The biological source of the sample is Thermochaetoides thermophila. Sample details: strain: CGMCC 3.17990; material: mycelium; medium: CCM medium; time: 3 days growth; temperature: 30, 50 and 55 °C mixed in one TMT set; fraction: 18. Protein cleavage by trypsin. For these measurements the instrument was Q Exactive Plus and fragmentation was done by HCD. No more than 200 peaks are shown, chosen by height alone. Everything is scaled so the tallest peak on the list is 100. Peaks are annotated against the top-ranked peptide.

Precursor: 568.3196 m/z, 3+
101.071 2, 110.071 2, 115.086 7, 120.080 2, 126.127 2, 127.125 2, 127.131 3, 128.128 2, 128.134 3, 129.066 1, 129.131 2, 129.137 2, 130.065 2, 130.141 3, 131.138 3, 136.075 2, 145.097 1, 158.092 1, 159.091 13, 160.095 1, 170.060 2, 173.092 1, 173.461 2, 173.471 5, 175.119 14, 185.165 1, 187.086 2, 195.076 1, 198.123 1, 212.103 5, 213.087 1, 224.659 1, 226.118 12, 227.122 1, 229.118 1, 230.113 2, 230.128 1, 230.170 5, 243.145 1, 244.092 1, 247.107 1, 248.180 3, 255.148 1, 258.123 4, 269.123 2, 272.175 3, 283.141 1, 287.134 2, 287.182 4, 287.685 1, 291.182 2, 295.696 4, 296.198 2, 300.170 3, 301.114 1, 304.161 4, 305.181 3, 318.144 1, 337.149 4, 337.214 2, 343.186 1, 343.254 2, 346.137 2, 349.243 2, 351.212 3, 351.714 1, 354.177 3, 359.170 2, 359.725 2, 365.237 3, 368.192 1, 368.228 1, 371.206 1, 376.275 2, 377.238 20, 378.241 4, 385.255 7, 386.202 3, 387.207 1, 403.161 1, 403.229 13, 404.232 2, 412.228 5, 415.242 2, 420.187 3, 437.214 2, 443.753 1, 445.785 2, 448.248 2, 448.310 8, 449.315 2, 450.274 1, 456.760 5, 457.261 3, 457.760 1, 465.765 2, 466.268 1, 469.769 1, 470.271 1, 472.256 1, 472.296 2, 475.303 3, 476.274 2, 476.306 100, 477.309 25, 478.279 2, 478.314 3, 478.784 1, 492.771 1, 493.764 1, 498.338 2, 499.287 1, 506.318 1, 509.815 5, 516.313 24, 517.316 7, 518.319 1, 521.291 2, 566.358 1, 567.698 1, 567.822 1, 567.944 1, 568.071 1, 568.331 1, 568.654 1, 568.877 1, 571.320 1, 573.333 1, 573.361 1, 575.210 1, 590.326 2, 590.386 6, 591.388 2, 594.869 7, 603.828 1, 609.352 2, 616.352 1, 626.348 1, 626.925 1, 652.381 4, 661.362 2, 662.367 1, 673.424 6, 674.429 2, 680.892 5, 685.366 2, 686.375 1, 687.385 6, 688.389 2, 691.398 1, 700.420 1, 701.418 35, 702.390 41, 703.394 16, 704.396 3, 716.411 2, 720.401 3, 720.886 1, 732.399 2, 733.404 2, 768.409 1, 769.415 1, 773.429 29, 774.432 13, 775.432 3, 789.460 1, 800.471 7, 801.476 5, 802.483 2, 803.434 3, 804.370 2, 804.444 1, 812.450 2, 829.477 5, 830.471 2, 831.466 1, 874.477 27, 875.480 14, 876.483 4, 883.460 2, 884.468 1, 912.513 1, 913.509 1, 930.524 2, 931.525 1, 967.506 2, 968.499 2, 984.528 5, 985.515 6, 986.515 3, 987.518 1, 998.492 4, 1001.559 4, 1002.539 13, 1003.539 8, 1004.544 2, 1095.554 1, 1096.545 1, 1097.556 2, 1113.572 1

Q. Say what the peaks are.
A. 175.119 is y1, 304.161 is y2, 403.229 is y3, 516.313 is y4, 702.390 is y5, 773.429 is y6, 874.477 is y7, 1002.539 is y8, 377.238 is b1, 476.306 is b2, 573.361 is b3, 701.418 is b4, 829.477 is b5, 930.524 is b6, 1001.559 is b7, 158.092 is y1-NH3, 287.134 is y2-NH3, 386.202 is y3-NH3, 499.287 is y4-NH3, 685.366 is y5-NH3, 343.186 is y5-NH3++, 985.515 is y8-NH3, 492.771 is y8-H2O++, 1113.572 is y9-NH3, 812.450 is b5-NH3, 912.513 is b6-H2O, 984.528 is b7-NH3, 349.243 is a1, 448.310 is a2, 673.424 is a4, 801.476 is a5, 145.097 is internal TA-CO, 173.092 is internal TA, 198.123 is internal PQ-CO, 212.103 is internal QT-H2O, 226.118 is internal PQ, 229.118 is internal VE, 230.113 is internal QT, 230.128 is internal AW-CO, 258.123 is internal AW, 272.175 is internal WI-CO, 300.170 is internal WI, 354.177 is internal PQQ, 359.170 is internal TAW, 371.206 is internal AWI, 472.256 is internal TAWI, 101.071 is imm(Q), 120.080 is imm(F), 159.091 is imm(W), 230.170 is whole tag, 126.127 is reporter, 127.125 is reporter, 127.131 is reporter, 128.128 is reporter, 128.134 is reporter, 129.131 is reporter, 129.137 is reporter, 130.141 is reporter, 131.138 is reporter, 160.095 is imm(W) isotope, 227.122 is internal PQ isotope, 378.241 is b1 isotope, 387.207 is y3-NH3 isotope, 404.232 is y3 isotope, 449.315 is a2 isotope, 477.309 is b2 isotope, 478.314 is b2 2nd isotope, 517.316 is y4 isotope, 518.319 is y4 2nd isotope, 674.429 is a4 isotope, 686.375 is y5-NH3 isotope, 703.394 is y5 isotope, 704.396 is y5 2nd isotope, 774.432 is y6 isotope, 775.432 is y6 2nd isotope, 802.483 is a5 isotope, 875.480 is y7 isotope, 876.483 is y7 2nd isotope, 913.509 is b6-H2O isotope, 931.525 is b6 isotope, 1003.539 is y8 isotope, 1004.544 is y8 2nd isotope

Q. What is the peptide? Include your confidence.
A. [+229.1629]-FVPQQTAWIVER (almost certain)
Looks chimeric with: [+229.1629]-ELHVDYFEVLGR, charge 3, m/z 569.31; its peaks: 472.296 is b2, 573.333 is y5, 609.352 is b3, 720.401 is y6, 883.460 is y7, 986.515 is b6, 998.492 is y8, 1097.556 is y9